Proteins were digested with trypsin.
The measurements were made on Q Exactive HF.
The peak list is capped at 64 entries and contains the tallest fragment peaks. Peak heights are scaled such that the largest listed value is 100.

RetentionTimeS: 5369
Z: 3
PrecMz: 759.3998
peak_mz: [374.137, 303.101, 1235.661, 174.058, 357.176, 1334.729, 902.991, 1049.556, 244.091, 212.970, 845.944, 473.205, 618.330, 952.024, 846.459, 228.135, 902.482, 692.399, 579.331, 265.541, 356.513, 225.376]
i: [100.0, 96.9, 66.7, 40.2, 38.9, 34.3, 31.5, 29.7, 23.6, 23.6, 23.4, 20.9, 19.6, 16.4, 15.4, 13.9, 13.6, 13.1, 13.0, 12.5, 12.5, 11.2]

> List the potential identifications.
(ac)-MEAVLNELVSVEDLLKFER
Estimated confidence: confident, 99%

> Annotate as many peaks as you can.
579.33 [y4]; 692.40 [y5]; 1049.56 [y8]; 1235.66 [y10]; 618.33 [y10(2+)]; 1334.73 [y11]; 845.94 [y14(2+)]; 902.48 [y15(2+)]; 952.02 [y16(2+)]; 174.06 [b1]; 303.10 [b2]; 374.14 [b3]; 473.21 [b4]; 228.14 [internal LN]; 244.09 [internal NE]; 357.18 [internal LNE]

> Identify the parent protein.
Mitochondrial fission 1 protein (FIS1, Q3T0I5), residues 1 to 19.

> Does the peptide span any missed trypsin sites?
Total missed: 1 (after K16).